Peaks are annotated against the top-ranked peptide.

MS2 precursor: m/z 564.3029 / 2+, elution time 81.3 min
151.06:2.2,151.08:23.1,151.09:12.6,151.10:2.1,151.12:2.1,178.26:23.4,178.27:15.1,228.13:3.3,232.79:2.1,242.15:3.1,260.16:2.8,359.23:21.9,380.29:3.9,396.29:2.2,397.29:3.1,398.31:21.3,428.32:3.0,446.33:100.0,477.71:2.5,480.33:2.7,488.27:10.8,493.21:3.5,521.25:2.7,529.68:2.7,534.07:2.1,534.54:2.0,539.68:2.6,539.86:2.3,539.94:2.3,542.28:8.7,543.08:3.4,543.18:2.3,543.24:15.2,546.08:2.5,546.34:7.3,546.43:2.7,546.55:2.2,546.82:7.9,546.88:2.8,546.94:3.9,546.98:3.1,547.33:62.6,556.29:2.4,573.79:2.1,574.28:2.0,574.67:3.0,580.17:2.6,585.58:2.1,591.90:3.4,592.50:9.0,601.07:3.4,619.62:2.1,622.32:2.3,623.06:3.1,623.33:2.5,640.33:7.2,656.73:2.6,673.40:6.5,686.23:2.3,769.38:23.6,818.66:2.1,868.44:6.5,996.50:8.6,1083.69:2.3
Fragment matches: 260.16 is y2, 359.23 is y3, 488.27 is y4, 640.33 is b5, 769.38 is b6, 868.44 is b7, 996.50 is b8, 242.15 is y2-H2O, 622.32 is b5-H2O
Candidate sequences:
#1 YLYSLEVQL: confident, 99%
Precursor mass error: +0.2 ppm
Taxon: Homo sapiens
Measured neutral mass: 1126.591 Da
Residues whose order the peaks leave open: Y1-L5

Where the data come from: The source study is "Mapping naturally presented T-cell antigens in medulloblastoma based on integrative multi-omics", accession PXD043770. The specimen is from Homo sapiens. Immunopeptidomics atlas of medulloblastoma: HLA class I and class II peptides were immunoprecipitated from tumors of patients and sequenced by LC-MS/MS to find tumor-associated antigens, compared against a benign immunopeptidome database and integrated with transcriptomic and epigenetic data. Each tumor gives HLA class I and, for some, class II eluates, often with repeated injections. Recorded for this sample: material: brain tumor tissue; clinical group: medulloblastoma; extract: HLA class I immunoprecipitation (W6/32). Undigested sample; no protease applied. The measurements used Orbitrap Fusion Lumos as the mass spectrometer and CID for fragmentation.